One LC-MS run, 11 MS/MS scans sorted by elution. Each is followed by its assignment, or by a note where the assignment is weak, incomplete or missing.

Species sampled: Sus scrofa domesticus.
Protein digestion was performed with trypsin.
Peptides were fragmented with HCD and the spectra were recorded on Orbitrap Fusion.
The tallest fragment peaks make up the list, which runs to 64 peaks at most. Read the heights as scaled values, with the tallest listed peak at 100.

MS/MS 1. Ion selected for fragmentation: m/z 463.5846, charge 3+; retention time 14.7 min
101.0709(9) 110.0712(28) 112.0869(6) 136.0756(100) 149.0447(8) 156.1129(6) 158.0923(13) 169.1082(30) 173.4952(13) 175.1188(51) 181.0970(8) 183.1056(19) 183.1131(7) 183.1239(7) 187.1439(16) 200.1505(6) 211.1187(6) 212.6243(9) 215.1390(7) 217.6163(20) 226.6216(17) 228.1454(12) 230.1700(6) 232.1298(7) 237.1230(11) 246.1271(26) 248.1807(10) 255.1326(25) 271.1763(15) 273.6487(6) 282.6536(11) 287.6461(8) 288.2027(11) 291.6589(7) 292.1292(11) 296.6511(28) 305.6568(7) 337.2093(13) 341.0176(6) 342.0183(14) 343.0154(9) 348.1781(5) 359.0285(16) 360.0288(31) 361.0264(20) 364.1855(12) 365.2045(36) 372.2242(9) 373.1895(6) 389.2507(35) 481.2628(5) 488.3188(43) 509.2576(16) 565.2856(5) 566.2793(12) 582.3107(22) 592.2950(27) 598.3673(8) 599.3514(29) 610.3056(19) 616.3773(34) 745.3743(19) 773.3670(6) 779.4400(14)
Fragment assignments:
175.1188 → y1
288.2027 → y2
389.2507 → y3
488.3188 → y4
616.3773 → y5
779.4400 → y6
228.1454 → b2
365.2045 → b3
183.1056 → b3++
226.6216 → b4++
509.2576 → b5
255.1326 → b5++
610.3056 → b6
305.6568 → b6++
773.3670 → b7
158.0923 → y1-NH3
271.1763 → y2-NH3
372.2242 → y3-NH3
598.3673 → y5-H2O
599.3514 → y5-NH3
211.1187 → b2-NH3
348.1781 → b3-NH3
217.6163 → b4-H2O++
246.1271 → b5-H2O++
592.2950 → b6-H2O
296.6511 → b6-H2O++
200.1505 → a2
337.2093 → a3
481.2628 → a5
582.3107 → a6
745.3743 → a7
187.1439 → int. TL-CO
215.1390 → int. TL
292.1292 → int. YQ
101.0709 → imm(Q)
110.0712 → imm(H)
112.0869 → imm(R-NH3)
136.0756 → imm(Y)
Sequence: RAHSGTYQVTLR
Reliability: 0.99
Molecular formula: C59H97N21O18
Precursor mass error: -0.1 ppm
Share of listed intensity explained: 73%
Cleavages seen: 10 of 11
Order not shown by the fragments: R1-A2

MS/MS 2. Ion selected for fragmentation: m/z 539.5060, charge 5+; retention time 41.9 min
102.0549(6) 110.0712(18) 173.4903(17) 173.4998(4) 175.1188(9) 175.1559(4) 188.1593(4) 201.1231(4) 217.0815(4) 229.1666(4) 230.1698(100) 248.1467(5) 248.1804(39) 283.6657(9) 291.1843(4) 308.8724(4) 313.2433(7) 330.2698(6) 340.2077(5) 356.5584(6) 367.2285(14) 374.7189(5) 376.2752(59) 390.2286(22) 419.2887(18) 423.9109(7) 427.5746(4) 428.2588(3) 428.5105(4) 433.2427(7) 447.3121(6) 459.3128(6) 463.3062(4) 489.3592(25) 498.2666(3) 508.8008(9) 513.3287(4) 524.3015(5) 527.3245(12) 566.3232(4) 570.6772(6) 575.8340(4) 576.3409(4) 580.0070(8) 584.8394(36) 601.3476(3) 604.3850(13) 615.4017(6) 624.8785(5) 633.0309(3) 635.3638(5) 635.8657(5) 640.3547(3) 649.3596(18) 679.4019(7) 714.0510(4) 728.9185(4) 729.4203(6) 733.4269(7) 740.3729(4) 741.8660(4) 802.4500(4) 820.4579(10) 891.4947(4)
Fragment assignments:
376.2752 → y1
489.3592 → y2
604.3850 → y3
733.4269 → y4
820.4579 → y5
891.4947 → y6
624.8785 → y7++
367.2285 → b1
419.2887 → b3++
308.8724 → b4+++
527.3245 → b5++
584.8394 → b6++
390.2286 → b6+++
649.3596 → b7++
433.2427 → b7+++
802.4500 → y5-H2O
575.8340 → b6-H2O++
640.3547 → b7-H2O++
217.0815 → int. SE
576.3409 → int. M[Oxidation]K[TMT6plex]A
102.0549 → imm(E)
110.0712 → imm(H)
230.1698 → whole tag
Sequence: [TMT6plex]-HLK[TMT6plex]SEDEM[Oxidation]K[TMT6plex]ASEDLK[TMT6plex] at M+1
Reliability: 0.99
Molecular formula: C105[13C]16H202N24[15N]4O37S
Share of listed intensity explained: 61%
Cleavages seen: 13 of 14
Order not shown by the fragments: L2-K3

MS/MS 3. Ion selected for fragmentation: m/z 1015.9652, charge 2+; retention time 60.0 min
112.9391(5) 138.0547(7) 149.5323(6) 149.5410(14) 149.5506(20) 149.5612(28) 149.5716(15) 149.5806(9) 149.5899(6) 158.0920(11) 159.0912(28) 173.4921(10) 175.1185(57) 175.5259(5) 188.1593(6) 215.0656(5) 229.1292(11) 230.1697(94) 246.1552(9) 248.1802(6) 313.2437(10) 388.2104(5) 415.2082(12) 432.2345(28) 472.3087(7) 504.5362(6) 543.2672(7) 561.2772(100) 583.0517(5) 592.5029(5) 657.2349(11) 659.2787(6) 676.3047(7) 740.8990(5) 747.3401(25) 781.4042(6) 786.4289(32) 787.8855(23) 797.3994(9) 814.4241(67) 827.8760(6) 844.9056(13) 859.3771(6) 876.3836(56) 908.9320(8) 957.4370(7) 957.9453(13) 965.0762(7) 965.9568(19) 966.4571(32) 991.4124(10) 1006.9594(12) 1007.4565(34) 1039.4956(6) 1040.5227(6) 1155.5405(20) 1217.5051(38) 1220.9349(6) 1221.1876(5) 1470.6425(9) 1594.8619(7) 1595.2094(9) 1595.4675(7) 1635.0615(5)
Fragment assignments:
175.1185 → y1
246.1552 → y2
432.2345 → y3
561.2772 → y4
676.3047 → y5
747.3401 → y6
876.3836 → y7
991.4124 → y8
1217.5051 → y10
814.4241 → b4
1040.5227 → b6
1155.5405 → b7
1470.6425 → b10
158.0920 → y1-NH3
229.1292 → y2-NH3
415.2082 → y3-NH3
543.2672 → y4-H2O
659.2787 → y5-NH3
797.3994 → b4-NH3
786.4289 → a4
1006.9594 → parent-H2O++
1007.4565 → parent-NH3++
657.2349 → int. PEDEAD
159.0912 → imm(W)
230.1697 → whole tag
Sequence: [TMT6plex]-NQNK[Succinyl]PEDEADEWAR
Reliability: 0.90
Molecular formula: C82[13C]4H128N23[15N]O33
Precursor mass error: -1.1 ppm
Share of listed intensity explained: 65%
Cleavages seen: 9 of 13
Order not shown by the fragments: N1-K4, P5-E6

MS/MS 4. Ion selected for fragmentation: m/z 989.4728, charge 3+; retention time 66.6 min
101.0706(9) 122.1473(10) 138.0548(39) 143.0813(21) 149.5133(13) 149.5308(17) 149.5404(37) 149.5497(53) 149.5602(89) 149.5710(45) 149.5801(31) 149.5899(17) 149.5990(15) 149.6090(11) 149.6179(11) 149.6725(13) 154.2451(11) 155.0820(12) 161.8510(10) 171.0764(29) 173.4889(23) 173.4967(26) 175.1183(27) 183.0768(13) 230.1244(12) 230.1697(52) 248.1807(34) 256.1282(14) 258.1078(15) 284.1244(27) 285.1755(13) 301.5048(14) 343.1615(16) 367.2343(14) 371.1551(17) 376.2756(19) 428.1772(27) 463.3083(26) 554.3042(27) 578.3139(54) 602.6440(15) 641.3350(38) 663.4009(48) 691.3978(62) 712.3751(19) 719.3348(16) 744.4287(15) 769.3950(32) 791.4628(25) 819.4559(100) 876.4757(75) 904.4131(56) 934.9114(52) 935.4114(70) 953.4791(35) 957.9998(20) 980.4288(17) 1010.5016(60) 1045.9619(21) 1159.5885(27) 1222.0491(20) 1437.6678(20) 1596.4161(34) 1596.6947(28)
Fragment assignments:
175.1183 → y1
554.3042 → y6
641.3350 → y7
712.3751 → y8
769.3950 → y9
953.4791 → y11
1010.5016 → y12
1437.6678 → y16
719.3348 → y16++
904.4131 → y20++
1045.9619 → y23++
578.3139 → b4
691.3978 → b5
819.4559 → b6
876.4757 → b7
1159.5885 → b10
663.4009 → a5
791.4628 → a6
258.1078 → int. P[Oxidation]GS
284.1244 → int. GP[Oxidation]P[Oxidation]
371.1551 → int. P[Oxidation]P[Oxidation]GS
428.1772 → int. P[Oxidation]GEQ
101.0706 → imm(Q)
230.1697 → whole tag
Sequence: [TMT6plex]-GFSGLQGP[Oxidation]P[Oxidation]GP[Oxidation]P[Oxidation]GSP[Oxidation]GEQGPSGASGPAGPR
Reliability: 0.40

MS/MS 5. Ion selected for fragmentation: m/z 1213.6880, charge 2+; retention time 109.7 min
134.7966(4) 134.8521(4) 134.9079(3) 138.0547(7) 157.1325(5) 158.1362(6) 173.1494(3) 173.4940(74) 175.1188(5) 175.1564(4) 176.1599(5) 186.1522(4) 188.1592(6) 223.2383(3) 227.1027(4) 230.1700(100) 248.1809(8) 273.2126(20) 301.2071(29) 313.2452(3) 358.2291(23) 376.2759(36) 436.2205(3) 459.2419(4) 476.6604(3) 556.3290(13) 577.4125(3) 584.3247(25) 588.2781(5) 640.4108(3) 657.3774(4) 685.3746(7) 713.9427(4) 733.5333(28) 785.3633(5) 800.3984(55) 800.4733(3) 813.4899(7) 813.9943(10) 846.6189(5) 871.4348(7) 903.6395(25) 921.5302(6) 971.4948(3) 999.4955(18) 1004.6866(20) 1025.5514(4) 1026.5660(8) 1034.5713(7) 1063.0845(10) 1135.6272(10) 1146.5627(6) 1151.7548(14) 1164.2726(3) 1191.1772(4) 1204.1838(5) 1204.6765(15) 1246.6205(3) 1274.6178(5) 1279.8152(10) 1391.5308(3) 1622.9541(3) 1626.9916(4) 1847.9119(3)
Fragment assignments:
376.2759 → y1
733.5333 → y2
846.6189 → y3
903.6395 → y4
1004.6866 → y5
1151.7548 → y6
1279.8152 → y7
713.9427 → y8++
813.4899 → y10++
921.5302 → y12++
1034.5713 → y14++
1063.0845 → y15++
301.2071 → b1
358.2291 → b2
584.3247 → b4
685.3746 → b5
800.3984 → b6
871.4348 → b7
999.4955 → b8
1146.5627 → b9
1274.6178 → b10
1025.5514 → b15++
273.2126 → a1
556.3290 → a4
657.3774 → a5
971.4948 → a8
1246.6205 → a10
1204.1838 → parent-H2O++
1204.6765 → parent-NH3++
227.1027 → int. PE
230.1700 → whole tag
813.9943 → y10++ 13C
Sequence: [TMT6plex]-AGPETDAQFQFTGIK[TMT6plex]K[TMT6plex] at M+1
Reliability: 0.99
Molecular formula: C102[13C]12H180N23[15N]3O31
Share of listed intensity explained: 71%
Cleavages seen: 14 of 15
Order not shown by the fragments: P3-E4

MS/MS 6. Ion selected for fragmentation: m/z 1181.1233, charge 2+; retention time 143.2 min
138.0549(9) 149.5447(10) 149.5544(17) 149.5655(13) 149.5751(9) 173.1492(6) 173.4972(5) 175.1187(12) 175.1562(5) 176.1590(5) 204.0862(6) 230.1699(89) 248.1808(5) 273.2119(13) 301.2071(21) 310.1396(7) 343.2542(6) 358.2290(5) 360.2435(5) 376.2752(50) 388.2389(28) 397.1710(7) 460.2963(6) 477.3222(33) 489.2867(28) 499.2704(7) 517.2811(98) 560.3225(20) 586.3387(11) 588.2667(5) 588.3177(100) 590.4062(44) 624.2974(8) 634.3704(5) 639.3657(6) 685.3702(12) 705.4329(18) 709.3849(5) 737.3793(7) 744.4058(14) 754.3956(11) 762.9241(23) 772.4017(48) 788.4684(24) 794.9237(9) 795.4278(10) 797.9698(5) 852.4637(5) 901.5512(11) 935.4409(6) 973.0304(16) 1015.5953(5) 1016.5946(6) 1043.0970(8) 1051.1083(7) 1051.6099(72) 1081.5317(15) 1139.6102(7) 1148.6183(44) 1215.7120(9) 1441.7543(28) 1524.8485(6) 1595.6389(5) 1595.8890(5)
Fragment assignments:
376.2752 → y1
477.3222 → y2
590.4062 → y3
705.4329 → y4
852.4637 → y5
794.9237 → y12++
301.2071 → b1
388.2389 → b2
517.2811 → b3
588.3177 → b4
685.3702 → b5
772.4017 → b6
1081.5317 → b9
460.2963 → y2-NH3
788.4684 → y5-CH4SO
901.5512 → y6-CH4SO
1015.5953 → y7-CH4SO
1215.7120 → y9-CH4SO
1524.8485 → y12-CH4SO
762.9241 → y12-CH4SO++
499.2704 → b3-H2O
754.3956 → b6-H2O
273.2119 → a1
360.2435 → a2
489.2867 → a3
560.3225 → a4
744.4058 → a6
1148.6183 → parent-CH4SO++
310.1396 → int. PPD
397.1710 → int. SPPD
624.2974 → int. PPDSLN
230.1699 → whole tag
795.4278 → y12++ 13C
1016.5946 → y7-CH4SO 13C
Sequence: [TMT6plex]-ASEAPSPPDSLNIM[Oxidation]DITK[TMT6plex] at M+1
Reliability: 0.99
Molecular formula: C96[13C]8H172N22[15N]2O35S
Share of listed intensity explained: 73%
Cleavages seen: 12 of 17
Order not shown by the fragments: P7-D9, S10-I13

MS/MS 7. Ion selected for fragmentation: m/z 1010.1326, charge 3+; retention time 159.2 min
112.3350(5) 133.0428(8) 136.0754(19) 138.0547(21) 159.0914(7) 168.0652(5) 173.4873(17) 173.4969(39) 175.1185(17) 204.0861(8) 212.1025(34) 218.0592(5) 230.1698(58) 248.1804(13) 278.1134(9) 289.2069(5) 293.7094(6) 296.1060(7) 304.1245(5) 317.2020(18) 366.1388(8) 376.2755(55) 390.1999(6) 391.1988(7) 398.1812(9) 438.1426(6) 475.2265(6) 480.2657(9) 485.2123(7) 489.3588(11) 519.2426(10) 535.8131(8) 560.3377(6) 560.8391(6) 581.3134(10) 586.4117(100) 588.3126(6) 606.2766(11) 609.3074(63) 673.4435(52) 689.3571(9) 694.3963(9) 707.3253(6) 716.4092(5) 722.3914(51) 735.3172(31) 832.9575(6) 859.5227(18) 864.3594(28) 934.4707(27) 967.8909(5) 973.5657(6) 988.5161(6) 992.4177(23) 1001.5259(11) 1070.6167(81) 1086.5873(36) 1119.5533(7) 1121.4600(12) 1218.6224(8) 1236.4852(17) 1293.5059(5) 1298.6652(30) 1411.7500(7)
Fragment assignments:
376.2755 → y1
489.3588 → y2
586.4117 → y3
293.7094 → y3++
673.4435 → y4
859.5227 → y5
973.5657 → y6
1070.6167 → y7
535.8131 → y7++
390.1999 → b1
519.2426 → b2
606.2766 → b3
735.3172 → b4
864.3594 → b5
992.4177 → b6
1121.4600 → b7
1236.4852 → b8
1293.5059 → b9
722.3914 → y10-NH3++
707.3253 → a4
212.1025 → int. PN
218.0592 → int. GC[Carbamidomethyl]
278.1134 → int. YN
391.1988 → int. YNI
398.1812 → int. PNW
438.1426 → int. C[Carbamidomethyl]YN
485.2123 → int. PNWS
133.0428 → imm(C(cam))
136.0754 → imm(Y)
159.0914 → imm(W)
230.1698 → whole tag
Sequence: [TMT6plex]-C[Carbamidomethyl]ESEEQEDGGGC[Carbamidomethyl]YNIPNWSPLK[TMT6plex] at M+1
Reliability: 0.98
Molecular formula: C123[13C]8H197N31[15N]2O45S2
Share of listed intensity explained: 62%
Cleavages seen: 16 of 21
Order not shown by the fragments: G10-I15

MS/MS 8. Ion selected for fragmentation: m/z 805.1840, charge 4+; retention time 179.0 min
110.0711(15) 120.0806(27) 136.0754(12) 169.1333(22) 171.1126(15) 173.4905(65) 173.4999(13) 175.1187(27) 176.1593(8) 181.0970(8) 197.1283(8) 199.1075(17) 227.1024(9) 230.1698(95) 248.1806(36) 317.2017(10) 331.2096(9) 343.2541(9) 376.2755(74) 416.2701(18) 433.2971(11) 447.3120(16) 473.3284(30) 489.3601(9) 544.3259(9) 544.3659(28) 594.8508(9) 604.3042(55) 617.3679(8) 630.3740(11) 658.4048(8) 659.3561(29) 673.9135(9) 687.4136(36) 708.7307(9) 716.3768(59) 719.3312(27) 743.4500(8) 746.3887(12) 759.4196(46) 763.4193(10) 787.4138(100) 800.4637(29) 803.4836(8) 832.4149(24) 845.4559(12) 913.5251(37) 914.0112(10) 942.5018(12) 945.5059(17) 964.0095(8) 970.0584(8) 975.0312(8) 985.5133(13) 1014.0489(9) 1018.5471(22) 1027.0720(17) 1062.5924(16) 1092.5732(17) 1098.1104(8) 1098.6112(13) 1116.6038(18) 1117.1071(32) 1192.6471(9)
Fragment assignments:
175.1187 → y1
331.2096 → y3
604.3042 → y6
719.3312 → y7
832.4149 → y8
945.5059 → y9
1092.5732 → y10
975.0312 → y16++
1018.5471 → y17++
1116.6038 → y19++
317.2017 → b1
416.2701 → b2
544.3259 → b3
659.3561 → b4
716.3768 → b5
787.4138 → b6
985.5133 → b8
964.0095 → b15++
759.4196 → a6
120.0806 → imm(F)
230.1698 → whole tag
1117.1071 → y19++ 13C
Sequence: [TMT6plex]-SVQN[Deamidated]GAPTPVSGEK[TMT6plex]DVVFLIDGSEGVR at M+1
Reliability: 0.90
Molecular formula: C135[13C]8H232N34[15N]2O47
Share of listed intensity explained: 48%
Cleavages seen: 17 of 26
Order not shown by the fragments: P7-T8, P9-V10, G12-D15, G22-E24, G25-V26

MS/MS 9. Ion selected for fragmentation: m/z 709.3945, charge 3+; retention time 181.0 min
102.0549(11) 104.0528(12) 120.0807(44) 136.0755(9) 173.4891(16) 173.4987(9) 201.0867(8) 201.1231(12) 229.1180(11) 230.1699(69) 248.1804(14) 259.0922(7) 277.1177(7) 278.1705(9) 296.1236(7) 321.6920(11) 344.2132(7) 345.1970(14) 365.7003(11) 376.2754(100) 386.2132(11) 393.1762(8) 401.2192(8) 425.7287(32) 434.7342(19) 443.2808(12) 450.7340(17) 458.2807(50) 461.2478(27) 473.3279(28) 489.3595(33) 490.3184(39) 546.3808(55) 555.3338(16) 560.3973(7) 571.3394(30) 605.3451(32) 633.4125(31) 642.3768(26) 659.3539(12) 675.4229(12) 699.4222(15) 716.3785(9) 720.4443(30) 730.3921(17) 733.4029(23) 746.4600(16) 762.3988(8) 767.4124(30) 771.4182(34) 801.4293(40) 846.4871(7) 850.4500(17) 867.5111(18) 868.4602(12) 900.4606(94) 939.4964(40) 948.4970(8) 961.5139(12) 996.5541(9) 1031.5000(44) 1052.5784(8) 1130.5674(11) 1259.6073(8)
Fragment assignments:
376.2754 → y1
490.3184 → y2
605.3451 → y3
733.4029 → y4
846.4871 → y5
961.5139 → y6
345.1970 → b1
458.2807 → b2
555.3338 → b3
767.4124 → b5
868.4602 → b6
939.4964 → b7
1052.5784 → b8
716.3785 → y4-NH3
850.4500 → b6-H2O
230.1699 → whole tag
Sequence: [TMT6plex]-DLPPDTALLDLQN[Deamidated]NK[TMT6plex]
Reliability: 0.98
Molecular formula: C88[13C]8H158N20[15N]2O31
Precursor mass error: -2.6 ppm
Share of listed intensity explained: 34%
Cleavages seen: 13 of 14
Order not shown by the fragments: P4-D5

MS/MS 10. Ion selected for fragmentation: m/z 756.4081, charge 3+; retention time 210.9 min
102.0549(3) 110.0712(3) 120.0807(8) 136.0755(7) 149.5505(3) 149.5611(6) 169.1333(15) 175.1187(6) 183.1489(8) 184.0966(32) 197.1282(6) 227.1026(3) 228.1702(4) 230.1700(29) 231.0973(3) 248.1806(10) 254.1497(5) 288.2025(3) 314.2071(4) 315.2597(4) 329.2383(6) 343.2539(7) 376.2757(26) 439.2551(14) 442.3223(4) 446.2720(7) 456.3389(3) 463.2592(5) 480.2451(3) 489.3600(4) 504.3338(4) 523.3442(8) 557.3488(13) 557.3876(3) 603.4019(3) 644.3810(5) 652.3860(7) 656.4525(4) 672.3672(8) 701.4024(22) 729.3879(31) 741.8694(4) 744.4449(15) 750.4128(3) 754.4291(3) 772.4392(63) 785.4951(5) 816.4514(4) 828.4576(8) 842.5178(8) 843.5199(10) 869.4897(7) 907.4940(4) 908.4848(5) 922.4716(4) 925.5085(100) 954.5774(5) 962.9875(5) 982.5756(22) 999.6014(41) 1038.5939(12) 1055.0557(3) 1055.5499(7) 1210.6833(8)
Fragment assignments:
376.2757 → y1
523.3442 → y2
652.3860 → y3
741.8694 → y11++
962.9875 → y15++
343.2539 → b1
456.3389 → b2
557.3876 → b3
656.4525 → b4
785.4951 → b5
842.5178 → b6
315.2597 → a1
750.4128 → parent-H2O+++
102.0549 → imm(E)
120.0807 → imm(F)
136.0755 → imm(Y)
230.1700 → whole tag
Sequence: [TMT6plex]-ILTVEGLTEGSTYEFK[TMT6plex], carrying a sodium ion in place of a proton (+21.982 Da) at an undetermined site
Reliability: 0.40

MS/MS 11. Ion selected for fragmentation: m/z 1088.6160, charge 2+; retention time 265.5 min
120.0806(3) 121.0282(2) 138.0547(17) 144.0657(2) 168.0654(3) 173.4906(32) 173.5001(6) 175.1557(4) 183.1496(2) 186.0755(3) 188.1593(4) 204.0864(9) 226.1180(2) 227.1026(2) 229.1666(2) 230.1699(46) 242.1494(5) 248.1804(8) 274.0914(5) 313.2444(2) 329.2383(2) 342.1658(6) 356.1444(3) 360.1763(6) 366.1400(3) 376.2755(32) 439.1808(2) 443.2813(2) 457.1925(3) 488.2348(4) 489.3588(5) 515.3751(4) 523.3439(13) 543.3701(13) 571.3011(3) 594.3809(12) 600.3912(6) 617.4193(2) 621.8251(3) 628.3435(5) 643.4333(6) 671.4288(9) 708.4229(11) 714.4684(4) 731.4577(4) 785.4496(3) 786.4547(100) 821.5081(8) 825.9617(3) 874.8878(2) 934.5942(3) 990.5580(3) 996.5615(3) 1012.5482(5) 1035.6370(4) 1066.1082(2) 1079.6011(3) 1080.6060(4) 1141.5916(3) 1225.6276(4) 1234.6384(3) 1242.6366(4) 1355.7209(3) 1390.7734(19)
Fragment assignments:
376.2755 → y1
523.3439 → y2
594.3809 → y3
708.4229 → y4
821.5081 → y5
934.5942 → y6
1035.6370 → y7
1390.7734 → y10
543.3701 → b2
600.3912 → b3
671.4288 → b4
786.4547 → b5
1012.5482 → b7
1141.5916 → b8
571.3011 → b8++
1242.6366 → b9
621.8251 → b9++
1355.7209 → b10
515.3751 → a2
643.4333 → a4
1079.6011 → parent-H2O++
227.1026 → int. PE
356.1444 → int. PEE
457.1925 → int. PEET
120.0806 → imm(F)
230.1699 → whole tag
Sequence: [TMT6plex]-LK[Lactyl]GADPEETILNAFK[TMT6plex]
Reliability: 0.75